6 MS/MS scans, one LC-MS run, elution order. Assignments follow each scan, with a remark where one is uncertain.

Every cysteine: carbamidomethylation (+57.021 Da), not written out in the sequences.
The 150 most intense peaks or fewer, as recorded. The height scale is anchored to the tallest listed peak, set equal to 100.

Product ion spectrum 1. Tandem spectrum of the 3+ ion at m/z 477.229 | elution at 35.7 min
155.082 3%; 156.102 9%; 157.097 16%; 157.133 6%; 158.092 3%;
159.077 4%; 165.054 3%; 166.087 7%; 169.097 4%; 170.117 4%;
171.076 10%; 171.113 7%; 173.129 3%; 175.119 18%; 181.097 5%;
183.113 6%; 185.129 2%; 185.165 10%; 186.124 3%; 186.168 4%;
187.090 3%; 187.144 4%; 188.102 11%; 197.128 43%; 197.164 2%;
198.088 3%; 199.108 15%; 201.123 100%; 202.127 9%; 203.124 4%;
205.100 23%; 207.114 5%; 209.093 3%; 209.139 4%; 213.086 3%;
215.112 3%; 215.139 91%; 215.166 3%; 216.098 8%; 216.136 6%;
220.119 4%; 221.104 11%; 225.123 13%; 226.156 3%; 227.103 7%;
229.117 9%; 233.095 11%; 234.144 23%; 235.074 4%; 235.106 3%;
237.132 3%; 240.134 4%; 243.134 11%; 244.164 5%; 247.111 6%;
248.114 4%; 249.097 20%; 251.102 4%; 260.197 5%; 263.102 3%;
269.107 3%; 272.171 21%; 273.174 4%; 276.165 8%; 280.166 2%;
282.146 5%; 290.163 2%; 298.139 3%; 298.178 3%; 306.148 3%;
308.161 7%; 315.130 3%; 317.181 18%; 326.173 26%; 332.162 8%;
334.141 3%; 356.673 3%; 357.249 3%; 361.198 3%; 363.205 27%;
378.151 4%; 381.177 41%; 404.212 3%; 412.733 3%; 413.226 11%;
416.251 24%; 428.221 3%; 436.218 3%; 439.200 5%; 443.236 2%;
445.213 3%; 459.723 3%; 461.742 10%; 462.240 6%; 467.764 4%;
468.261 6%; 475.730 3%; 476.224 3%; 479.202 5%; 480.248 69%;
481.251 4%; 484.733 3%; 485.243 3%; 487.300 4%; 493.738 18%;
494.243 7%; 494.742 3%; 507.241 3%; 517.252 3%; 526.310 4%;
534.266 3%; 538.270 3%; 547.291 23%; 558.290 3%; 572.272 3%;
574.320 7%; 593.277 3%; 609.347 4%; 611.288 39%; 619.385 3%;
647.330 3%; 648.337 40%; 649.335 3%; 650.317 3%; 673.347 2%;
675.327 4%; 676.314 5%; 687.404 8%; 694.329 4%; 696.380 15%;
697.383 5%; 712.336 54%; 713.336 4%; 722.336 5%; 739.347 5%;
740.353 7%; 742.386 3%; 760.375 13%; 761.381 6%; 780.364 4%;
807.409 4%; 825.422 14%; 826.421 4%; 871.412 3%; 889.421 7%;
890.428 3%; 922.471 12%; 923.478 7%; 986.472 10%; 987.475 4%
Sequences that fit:
1. DINTPESM(+15.99)LHTR (99%)
Theoretical neutral mass: 1428.6667 Da; From protein: RNA polymerase sigma factor (rpoE, Q1LKM4); Neutral mass: 1428.665 Da; Residues the ladder does not order: D1-I2, N3-T4
What each peak is:
mz,ion
175.119,y1
276.165,y2
413.226,y3
207.114,y3++
526.310,y4
673.347,y5
760.375,y6
889.421,y7
445.213,y7++
986.472,y8
493.738,y8++
229.117,b2
158.092,y1-NH3
609.347,y5-CH4SO
696.380,y6-CH4SO
871.412,y7-H2O
922.471,y8-CH4SO
461.742,y8-CH4SO++
484.733,y8-H2O++
201.123,a2
202.127,a2 iso1
462.240,y8-CH4SO++ iso1
494.243,y8++ iso1
494.742,y8++ iso2
697.383,y6-CH4SO iso1
761.381,y6 iso1
890.428,y7 iso1
923.478,y8-CH4SO iso1
987.475,y8 iso1
Probable co-eluting peptide: ELTMVM(+15.99)SK, charge 2, m/z 477.74; its peaks: y2 234.144, b2 243.134, y3 381.177, y4 480.248, y5 611.288, y6 712.336, y7 825.422

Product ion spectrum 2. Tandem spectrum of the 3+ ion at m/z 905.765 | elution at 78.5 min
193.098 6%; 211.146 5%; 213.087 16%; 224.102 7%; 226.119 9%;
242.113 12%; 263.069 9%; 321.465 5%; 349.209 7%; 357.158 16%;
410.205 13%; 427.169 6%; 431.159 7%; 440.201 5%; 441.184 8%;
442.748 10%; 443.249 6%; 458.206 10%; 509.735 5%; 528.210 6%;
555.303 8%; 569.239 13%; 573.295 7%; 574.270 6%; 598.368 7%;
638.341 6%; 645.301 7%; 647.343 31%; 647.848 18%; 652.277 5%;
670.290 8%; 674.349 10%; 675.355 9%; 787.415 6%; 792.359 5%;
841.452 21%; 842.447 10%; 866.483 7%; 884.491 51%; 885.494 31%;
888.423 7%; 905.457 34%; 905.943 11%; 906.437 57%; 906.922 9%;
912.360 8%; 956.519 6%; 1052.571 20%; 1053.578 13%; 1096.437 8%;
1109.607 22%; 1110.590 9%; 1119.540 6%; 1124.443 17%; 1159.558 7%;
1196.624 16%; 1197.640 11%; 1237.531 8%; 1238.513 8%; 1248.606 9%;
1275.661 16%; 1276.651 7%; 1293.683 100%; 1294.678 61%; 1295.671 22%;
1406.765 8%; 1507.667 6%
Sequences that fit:
1. GQPDPM(+15.99)QTSMGYIPSGPAPLTSHTTK (45%)
2. GQPDPMQTSM(+15.99)GYIPSGPAPLTSHTTK (45%)
Same sequence; the site is what is uncertain.
From protein: Pseudouridine synthase (Rmet_2034, Q1LLR3); Neutral mass: 2714.273 Da
What each peak is, assuming the first:
mz,ion
349.209,y3
573.295,y5
674.349,y6
884.491,y8
442.748,y8++
1052.571,y10
1109.607,y11
555.303,y11++
1196.624,y12
1293.683,y13
647.343,y13++
1406.765,y14
1159.558,y22++
866.483,y8-H2O
1275.661,y13-H2O
638.341,y13-H2O++
211.146,int. IP
213.087,int. PD
224.102,int. PSG-H2O
226.119,int. QP
242.113,int. PSG
410.205,int. PSGPA
443.249,y8++ iso1
647.848,y13++ iso1
675.355,y6 iso1
885.494,y8 iso1
1053.578,y10 iso1
1294.678,y13 iso1
1295.671,y13 iso2

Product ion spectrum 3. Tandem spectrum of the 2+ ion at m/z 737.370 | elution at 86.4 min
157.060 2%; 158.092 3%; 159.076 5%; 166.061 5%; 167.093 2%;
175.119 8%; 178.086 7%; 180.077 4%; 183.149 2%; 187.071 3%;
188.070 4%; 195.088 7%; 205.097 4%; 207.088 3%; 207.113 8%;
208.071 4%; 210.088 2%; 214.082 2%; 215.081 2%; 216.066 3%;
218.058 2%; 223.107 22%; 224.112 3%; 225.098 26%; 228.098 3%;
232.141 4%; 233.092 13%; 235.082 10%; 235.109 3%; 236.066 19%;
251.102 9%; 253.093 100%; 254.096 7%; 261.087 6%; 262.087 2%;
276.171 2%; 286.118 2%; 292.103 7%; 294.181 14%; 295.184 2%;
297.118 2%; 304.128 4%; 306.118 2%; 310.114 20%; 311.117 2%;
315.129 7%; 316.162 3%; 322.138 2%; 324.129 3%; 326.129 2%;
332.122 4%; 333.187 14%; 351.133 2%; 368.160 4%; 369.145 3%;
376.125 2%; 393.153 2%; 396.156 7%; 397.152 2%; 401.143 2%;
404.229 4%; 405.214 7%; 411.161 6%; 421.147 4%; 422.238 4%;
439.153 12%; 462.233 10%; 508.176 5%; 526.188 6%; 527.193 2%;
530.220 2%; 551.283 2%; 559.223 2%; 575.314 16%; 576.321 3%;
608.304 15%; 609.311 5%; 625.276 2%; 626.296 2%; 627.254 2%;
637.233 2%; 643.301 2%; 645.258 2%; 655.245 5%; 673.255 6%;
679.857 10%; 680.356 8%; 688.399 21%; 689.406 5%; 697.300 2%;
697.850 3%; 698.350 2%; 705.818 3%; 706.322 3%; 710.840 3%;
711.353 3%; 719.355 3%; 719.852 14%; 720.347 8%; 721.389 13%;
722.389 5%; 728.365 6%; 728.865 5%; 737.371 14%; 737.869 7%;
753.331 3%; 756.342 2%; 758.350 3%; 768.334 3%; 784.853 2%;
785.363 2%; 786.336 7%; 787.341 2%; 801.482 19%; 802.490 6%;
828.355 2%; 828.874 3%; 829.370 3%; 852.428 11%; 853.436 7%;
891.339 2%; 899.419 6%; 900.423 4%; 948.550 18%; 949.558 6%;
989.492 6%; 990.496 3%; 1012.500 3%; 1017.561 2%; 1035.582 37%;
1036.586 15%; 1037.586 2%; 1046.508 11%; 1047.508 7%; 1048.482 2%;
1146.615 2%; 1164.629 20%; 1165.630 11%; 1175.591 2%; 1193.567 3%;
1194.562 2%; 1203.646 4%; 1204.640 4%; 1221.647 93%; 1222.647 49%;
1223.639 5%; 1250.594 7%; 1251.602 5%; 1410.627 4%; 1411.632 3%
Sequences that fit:
1. DHGESFLLLETGR (99%)
Theoretical neutral mass: 1472.7260 Da; From protein: Glutamate/aspartate transport protein (ABC superfamily, peri_bind) high affinity periplasmic solute-binding protein (gltI, Q1LEI1); Neutral mass: 1472.725 Da; Residues the ladder does not order: none
What each peak is:
mz,ion
175.119,y1
232.141,y2
333.187,y3
462.233,y4
575.314,y5
688.399,y6
801.482,y7
948.550,y8
1035.582,y9
1164.629,y10
1221.647,y11
679.857,y12++
253.093,b2
310.114,b3
439.153,b4
526.188,b5
673.255,b6
786.336,b7
899.419,b8
1012.500,b9
158.092,y1-NH3
316.162,y3-NH3
1146.615,y10-H2O
1203.646,y11-H2O
235.082,b2-H2O
292.103,b3-H2O
421.147,b4-H2O
508.176,b5-H2O
655.245,b6-H2O
768.334,b7-H2O
225.098,a2
411.161,a4
645.258,a6
758.350,a7
728.365,p-H2O++
737.371,p++
159.076,int. TG
167.093,int. HG-CO
187.071,int. GE
195.088,int. HG
207.113,int. SF-CO
235.109,int. SF
306.118,int. HGE-H2O
324.129,int. HGE
254.096,b2 iso1
311.117,b3 iso1
527.193,b5 iso1
576.321,y5 iso1
680.356,y12++ iso1
689.406,y6 iso1
728.865,p-H2O++ iso1
737.869,p++ iso1
787.341,b7 iso1
802.490,y7 iso1
900.423,b8 iso1
949.558,y8 iso1
1036.586,y9 iso1
1037.586,y9 iso2
1165.630,y10 iso1
1204.640,y11-H2O iso1
1222.647,y11 iso1

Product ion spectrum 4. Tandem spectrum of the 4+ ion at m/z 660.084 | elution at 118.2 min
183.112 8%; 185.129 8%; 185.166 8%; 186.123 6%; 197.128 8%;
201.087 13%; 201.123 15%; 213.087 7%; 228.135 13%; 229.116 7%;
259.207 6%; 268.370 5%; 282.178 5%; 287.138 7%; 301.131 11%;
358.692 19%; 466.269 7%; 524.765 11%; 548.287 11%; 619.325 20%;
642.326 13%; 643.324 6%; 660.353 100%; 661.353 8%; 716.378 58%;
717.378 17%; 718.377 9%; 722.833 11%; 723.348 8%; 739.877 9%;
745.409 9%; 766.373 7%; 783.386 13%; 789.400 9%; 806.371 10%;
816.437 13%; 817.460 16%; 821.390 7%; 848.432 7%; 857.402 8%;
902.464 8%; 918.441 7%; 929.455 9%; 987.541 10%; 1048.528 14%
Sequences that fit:
1. HYEIVFIVHPDQSEQVPAMIER (90%)
Theoretical neutral mass: 2636.3057 Da; From protein: Small ribosomal subunit protein bS6 (rpsF, Q1LLW8); Neutral mass: 2636.307 Da; Residues the ladder does not order: H1-Y2, E3-V5, I7-Q12, E14-V16, M19-R22
What each peak is:
mz,ion
548.287,y4
619.325,y5
716.378,y6
358.692,y6++
301.131,b2
642.326,b5
789.400,b6
739.877,b12++
783.386,b13++
287.138,y2-NH3
197.128,int. VP
213.087,int. PD
228.135,int. QV
643.324,b5 iso1
717.378,y6 iso1
718.377,y6 iso2

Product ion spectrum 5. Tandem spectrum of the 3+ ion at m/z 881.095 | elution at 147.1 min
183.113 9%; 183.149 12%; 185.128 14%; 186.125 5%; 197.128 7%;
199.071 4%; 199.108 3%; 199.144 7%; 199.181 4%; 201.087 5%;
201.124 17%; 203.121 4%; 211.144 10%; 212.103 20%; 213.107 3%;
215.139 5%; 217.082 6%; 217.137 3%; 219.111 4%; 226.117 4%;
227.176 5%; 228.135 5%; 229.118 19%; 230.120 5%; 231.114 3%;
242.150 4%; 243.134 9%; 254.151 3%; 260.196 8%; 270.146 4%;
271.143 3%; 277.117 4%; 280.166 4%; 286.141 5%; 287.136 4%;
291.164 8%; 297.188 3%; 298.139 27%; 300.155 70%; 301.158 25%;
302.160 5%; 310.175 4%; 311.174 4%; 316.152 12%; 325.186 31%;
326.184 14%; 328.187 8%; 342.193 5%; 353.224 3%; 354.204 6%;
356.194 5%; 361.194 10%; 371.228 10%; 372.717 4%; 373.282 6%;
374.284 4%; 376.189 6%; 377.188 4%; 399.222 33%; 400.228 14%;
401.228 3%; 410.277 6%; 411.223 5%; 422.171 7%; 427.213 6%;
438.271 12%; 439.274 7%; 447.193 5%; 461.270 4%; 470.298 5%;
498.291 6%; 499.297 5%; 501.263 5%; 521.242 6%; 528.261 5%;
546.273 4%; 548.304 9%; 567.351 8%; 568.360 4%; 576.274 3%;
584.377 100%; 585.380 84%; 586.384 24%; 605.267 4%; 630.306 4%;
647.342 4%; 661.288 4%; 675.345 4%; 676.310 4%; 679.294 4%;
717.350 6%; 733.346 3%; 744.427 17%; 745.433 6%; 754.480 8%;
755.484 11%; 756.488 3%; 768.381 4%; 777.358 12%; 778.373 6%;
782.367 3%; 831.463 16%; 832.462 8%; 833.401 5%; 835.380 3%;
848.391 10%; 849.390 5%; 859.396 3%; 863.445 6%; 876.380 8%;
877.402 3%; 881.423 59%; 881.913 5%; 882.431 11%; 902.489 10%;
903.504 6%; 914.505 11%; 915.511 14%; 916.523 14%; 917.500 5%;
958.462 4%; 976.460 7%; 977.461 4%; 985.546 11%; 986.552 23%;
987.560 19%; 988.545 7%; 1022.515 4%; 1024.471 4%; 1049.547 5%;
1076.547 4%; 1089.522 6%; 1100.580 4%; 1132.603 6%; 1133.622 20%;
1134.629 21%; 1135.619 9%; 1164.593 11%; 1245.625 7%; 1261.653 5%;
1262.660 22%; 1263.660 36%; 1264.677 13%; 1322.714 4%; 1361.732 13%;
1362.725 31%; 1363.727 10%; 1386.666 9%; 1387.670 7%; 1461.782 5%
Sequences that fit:
1. DTVMVDNTPIDYLDFASPVSGLGSK (90%)
Theoretical neutral mass: 2640.2629 Da; From protein: 3-octaprenyl-4-hydroxybenzoate carboxy-lyase (ubiD, Q1LJV5); Neutral mass: 2640.263 Da; Residues the ladder does not order: D1-T2, V5-D6, N7-T8, P9-I10, D11-L13, P18-V19, G21-L22, G23-K25
What each peak is:
mz,ion
291.164,y3
461.270,y5
548.304,y6
744.427,y8
372.717,y8++
831.463,y9
902.489,y10
1049.547,y11
1164.593,y12
778.373,y15++
217.082,b2
316.152,b3
447.193,b4
661.288,b6
876.380,b8
1089.522,y21-NH3++
199.071,b2-H2O
298.139,b3-H2O
745.433,y8 iso1
832.462,y9 iso1

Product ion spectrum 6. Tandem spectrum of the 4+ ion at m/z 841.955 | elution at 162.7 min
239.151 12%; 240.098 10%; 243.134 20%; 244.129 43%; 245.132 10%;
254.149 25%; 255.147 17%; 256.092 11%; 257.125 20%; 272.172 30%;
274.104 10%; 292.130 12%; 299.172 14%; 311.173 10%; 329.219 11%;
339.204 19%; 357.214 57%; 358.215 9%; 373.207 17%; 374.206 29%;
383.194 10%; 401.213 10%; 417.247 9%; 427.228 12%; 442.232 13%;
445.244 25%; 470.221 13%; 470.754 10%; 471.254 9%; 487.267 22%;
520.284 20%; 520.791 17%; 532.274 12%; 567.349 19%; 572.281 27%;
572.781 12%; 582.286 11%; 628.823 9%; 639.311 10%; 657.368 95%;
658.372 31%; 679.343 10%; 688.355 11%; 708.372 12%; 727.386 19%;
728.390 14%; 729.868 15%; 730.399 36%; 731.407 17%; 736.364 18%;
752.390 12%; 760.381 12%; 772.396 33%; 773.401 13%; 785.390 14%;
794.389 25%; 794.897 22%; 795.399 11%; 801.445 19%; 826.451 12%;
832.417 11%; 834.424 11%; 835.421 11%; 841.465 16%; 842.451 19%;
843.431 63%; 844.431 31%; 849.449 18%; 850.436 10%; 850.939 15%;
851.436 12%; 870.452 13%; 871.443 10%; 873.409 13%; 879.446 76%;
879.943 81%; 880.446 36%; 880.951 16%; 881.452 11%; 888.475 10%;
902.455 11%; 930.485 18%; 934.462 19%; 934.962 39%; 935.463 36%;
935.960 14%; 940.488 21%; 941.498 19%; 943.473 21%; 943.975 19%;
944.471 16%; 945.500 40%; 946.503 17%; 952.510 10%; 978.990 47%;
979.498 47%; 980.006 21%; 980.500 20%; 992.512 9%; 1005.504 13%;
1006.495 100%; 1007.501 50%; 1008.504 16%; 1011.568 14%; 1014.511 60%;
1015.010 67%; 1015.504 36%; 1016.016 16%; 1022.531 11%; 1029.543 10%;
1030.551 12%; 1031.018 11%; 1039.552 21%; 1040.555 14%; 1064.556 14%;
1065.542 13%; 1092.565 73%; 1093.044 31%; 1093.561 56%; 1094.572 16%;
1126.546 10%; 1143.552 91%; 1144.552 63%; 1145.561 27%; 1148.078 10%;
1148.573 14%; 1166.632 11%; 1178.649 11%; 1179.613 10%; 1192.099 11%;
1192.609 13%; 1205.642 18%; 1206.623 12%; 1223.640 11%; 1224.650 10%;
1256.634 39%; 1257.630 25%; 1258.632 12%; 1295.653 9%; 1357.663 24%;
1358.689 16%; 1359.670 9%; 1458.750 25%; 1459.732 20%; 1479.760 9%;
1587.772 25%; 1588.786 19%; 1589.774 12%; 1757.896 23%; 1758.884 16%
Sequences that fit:
1. VRPPYNVNVLTEATALFALEHVAVLDDQAAK (90%)
Theoretical neutral mass: 3363.7827 Da; From protein: Histidinol-phosphate aminotransferase (hisC, Q1LIA7); Neutral mass: 3363.791 Da; Residues the ladder does not order: V1-N6, L10-A15, L16-F17, A18-L19, A23-V24, L25-D26, Q28-K31
What each peak is:
mz,ion
417.247,y4
532.274,y5
760.381,y7
930.485,y9
1029.543,y10
1166.632,y11
1295.653,y12
1479.760,y14
870.452,y16++
727.386,b6
826.451,b7
940.488,b8
470.754,b8++
1039.552,b9
520.284,b9++
239.151,b2-NH3
1022.531,b9-NH3
1011.568,a9
471.254,b8++ iso1
728.390,b6 iso1
941.498,b8 iso1
1030.551,y10 iso1
1040.555,b9 iso1
Probable co-eluting peptide: DKIPLYASGFLTDGTLEAQGVAAQGLETTLHYADGLTNPR, charge 5, m/z 841.63; its peaks: b2 244.129, y2 272.172, b3 357.214, b5 567.349, y6 657.368, y7 772.396, b7 801.445, y8 843.431, b8 888.475, b9 945.500, y9 1006.495, b10 1092.565, y10 1143.552, y11 1256.634, y14 1587.772

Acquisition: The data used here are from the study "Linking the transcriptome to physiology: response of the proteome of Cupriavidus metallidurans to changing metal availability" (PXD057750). Sample organism: Cupriavidus metallidurans CH34. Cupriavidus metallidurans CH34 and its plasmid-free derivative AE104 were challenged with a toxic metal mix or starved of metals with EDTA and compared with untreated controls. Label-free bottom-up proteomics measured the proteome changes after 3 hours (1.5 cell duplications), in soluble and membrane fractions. Experimental condition: medium: Tris-buffered mineral salt medium with sodium gluconate. Proteins were digested with trypsin. Peptides were fragmented with HCD and the spectra were recorded on Orbitrap Exploris 480.